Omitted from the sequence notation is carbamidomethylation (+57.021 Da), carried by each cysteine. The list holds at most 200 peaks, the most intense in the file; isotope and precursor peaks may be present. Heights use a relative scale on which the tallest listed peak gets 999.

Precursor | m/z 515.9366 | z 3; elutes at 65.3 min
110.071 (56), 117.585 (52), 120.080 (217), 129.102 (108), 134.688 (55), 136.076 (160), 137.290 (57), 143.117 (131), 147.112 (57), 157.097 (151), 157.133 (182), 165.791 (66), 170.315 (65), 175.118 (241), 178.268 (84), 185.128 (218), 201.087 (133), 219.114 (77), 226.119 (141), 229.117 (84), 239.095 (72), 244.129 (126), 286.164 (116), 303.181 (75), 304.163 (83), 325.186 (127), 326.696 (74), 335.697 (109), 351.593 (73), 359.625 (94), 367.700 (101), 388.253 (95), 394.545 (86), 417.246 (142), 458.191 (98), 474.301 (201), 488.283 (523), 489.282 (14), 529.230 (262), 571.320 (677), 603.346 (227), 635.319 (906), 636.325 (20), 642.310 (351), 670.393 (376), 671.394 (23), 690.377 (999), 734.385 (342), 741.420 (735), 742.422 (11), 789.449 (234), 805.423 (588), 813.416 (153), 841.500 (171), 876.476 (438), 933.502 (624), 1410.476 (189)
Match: IAEEAGAVAVM[Oxidation]ALER (firm)
Modified residues: oxidation on M11
Elemental formula: C65H112N18O23S
Calculated monoisotopic mass: 1544.7868 Da
Error: +0.7 ppm
Matched intensity: 41%
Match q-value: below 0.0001
Observed mass: 1544.788 Da
Peak assignments: y5 at 635.319, y5-CH4SO at 571.320, y7 at 805.423, y4 at 488.283, y6-CH4SO at 670.393, b7 at 642.310, y6 at 734.385, y1 at 175.118, b2 at 185.128, a2 at 157.133, y3 at 417.246, y6-CH4SO 2+ at 335.697, y6 2+ at 367.700, y2 at 304.163, y6-CH4SO iso1 at 671.394, y5 iso1 at 636.325, y4 iso1 at 489.282

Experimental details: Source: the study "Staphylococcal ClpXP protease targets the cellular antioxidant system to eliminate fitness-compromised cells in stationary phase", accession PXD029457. Species sampled: Staphylococcus aureus. Enzyme used for proteolysis: trypsin. Recorded on Orbitrap Fusion Lumos.